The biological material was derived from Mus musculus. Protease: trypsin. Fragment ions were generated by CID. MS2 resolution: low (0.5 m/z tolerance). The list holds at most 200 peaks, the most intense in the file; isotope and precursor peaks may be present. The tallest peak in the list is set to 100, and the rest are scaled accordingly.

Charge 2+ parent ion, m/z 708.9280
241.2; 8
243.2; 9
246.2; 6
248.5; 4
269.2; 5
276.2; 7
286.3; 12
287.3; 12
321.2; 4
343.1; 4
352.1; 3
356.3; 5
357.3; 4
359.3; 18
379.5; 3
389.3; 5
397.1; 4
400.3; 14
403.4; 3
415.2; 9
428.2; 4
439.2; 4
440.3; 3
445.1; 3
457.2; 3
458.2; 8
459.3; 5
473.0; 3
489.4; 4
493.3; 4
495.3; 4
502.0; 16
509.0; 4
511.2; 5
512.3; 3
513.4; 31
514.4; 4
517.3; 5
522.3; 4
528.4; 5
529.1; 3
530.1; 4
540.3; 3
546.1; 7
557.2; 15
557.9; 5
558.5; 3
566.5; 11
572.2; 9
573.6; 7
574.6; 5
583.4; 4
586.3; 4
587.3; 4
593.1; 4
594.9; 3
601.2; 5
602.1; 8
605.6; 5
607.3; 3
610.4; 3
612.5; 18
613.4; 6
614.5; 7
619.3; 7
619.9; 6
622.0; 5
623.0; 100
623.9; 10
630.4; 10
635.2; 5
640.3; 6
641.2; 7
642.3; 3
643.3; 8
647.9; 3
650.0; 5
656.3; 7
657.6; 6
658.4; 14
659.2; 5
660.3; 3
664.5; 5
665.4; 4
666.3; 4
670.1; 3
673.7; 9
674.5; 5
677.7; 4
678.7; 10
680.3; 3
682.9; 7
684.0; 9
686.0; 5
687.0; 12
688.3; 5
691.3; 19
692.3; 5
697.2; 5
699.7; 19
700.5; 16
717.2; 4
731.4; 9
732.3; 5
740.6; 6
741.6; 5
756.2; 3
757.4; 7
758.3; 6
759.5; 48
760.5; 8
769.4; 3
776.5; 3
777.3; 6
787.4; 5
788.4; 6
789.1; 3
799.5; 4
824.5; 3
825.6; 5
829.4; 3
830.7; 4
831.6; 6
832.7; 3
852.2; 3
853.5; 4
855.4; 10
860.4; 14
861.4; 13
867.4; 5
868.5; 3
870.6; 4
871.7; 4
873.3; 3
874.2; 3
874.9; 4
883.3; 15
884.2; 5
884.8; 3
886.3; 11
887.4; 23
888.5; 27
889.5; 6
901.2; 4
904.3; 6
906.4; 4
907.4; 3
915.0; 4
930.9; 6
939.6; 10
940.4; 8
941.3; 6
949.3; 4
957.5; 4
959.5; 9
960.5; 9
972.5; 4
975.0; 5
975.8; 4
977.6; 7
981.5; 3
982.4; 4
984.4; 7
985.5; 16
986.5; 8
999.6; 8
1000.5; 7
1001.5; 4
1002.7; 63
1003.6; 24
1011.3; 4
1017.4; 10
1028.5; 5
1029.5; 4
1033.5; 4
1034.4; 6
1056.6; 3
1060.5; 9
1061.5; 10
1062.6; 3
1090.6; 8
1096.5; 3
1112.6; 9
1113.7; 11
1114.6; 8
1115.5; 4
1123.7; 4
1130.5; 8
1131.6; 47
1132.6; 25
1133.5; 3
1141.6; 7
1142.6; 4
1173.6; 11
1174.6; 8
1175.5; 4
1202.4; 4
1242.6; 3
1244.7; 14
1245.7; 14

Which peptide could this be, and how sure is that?
TALENEFVLLK[+6.0201]K[+6.0201] [high, 99%]

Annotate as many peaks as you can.
286.3 b3, 287.3 y2, 400.3 y3, 415.2 b4, 502.0 y8++, 513.4 y4, 514.4 y4 M+1, 566.5 y9++, 612.5 y5, 613.4 y5 M+1, 623.0 y10++, 640.3 b6-H2O, 658.4 y11++ or b6, 759.5 y6, 760.5 y6 M+1, 787.4 b7-H2O, 870.6 y7-H2O, 886.3 b8-H2O, 887.4 b8-NH3, 888.5 y7, 889.5 y7 M+1, 904.3 b8, 1002.7 y8, 1003.6 y8 M+1, 1017.4 b9, 1112.6 b10-H2O, 1113.7 y9-H2O or b10-NH3, 1130.5 b10, 1131.6 y9, 1132.6 y9 M+1, 1244.7 y10

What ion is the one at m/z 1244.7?
m/z 1244.7 is due to y10, that is, the last 10 residues (LENEFVLLKK), charge 1+.

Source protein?
Keratin, type II cytoskeletal 79 (Krt79, Q8VED5), residues 238 to 249.

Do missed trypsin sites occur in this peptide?
No, none.

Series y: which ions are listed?
y2, y3, y4, y5, y6, y7, y8, y9 and y10.